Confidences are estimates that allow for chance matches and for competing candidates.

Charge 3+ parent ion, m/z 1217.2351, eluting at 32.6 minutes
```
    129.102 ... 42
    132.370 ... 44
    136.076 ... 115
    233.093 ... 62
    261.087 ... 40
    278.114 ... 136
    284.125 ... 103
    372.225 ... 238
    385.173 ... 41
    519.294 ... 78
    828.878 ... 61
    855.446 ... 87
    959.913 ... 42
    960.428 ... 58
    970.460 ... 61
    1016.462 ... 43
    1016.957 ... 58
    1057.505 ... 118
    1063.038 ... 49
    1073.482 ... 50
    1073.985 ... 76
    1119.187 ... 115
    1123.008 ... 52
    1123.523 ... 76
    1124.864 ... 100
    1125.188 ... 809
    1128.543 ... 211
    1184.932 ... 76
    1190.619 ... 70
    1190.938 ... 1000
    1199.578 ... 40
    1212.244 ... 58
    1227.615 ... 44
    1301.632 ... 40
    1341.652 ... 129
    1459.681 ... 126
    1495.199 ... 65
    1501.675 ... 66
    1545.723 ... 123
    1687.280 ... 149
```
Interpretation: YNPGETASNDVLQRGDTDMMINVASDAGAHFPQK
Conf.: 90%
Modified residues: none
Precursor mass error: +7.2 ppm
Backbone bonds with an ion: 10 of 33
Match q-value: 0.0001
Protein match: Tungsten-containing formylmethanofuran dehydrogenase 2 subunit B (fwdB, Q6LWL8)
Protein's organism: Methanococcus maripaludis
Neutral mass: 3648.683 Da
Order not fixed by the main ion series: Y1-N2, P3-R14, G15-I21, A27-H30, P32-K34
Fragment ions: 129.102 -> y1-H2O+; 136.076 -> immonium Y; 261.087 -> b2-NH3+; 278.114 -> b2+; 284.125 -> PGE internal; 372.225 -> y3+; 385.173 -> PGET internal; 519.294 -> y4+; 855.446 -> y8+; 970.460 -> y9+; 1057.505 -> y10+; 1124.864 -> y32+++; 1128.543 -> y11+; 1227.615 -> y12+; 1341.652 -> y13+; 1545.723 -> b14+

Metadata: The study's record names Nitratidesulfovibrio vulgaris str. Hildenborough and Methanococcus maripaludis S2. Experimental condition: treatment: monoculture; material: whole cells; medium: CCMA medium, anaerobic, 37 °C; time: stationary phase. Proteolysis was carried out with trypsin. Mass spectrometer: Orbitrap Exploris 480. Fragmentation method: HCD.